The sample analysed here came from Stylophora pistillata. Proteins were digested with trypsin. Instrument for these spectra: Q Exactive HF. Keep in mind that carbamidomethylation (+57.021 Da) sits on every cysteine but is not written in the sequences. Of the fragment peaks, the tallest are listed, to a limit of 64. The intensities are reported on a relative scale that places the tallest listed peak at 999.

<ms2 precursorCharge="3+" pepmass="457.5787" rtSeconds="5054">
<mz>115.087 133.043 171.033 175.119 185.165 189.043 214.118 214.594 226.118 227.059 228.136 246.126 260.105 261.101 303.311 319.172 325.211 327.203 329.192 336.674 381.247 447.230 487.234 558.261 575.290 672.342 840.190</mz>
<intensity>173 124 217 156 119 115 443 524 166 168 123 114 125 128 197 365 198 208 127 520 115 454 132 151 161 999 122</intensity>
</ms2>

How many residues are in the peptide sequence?
A total of 12 residues.

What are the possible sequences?
VNLVCLPQQGSR (confidence 99%)

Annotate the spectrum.
175.119 [y1], 319.172 [y3], 447.230 [y4], 575.290 [y5], 672.342 [y6], 336.674 [y6 2+], 214.118 [b2], 327.203 [b3], 558.261 [y5-NH3], 226.118 [int. PQ], 228.136 [int. NL], 260.105 [int. VC], 487.234 [int. NLVC], 133.043 [C(cam) immonium]

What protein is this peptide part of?
Transmembrane protease serine 9 (TMPRSS9, A0A2B4SA38), residues 464 to 475.

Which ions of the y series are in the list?
y1, y3, y4, y5 and y6.

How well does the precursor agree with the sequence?
Calculated m/z 457.5785 implies an error of +0.5 ppm.

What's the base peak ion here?
What appears at m/z 672.342 is y6, namely the last 6 residues (PQQGSR), charge 1+.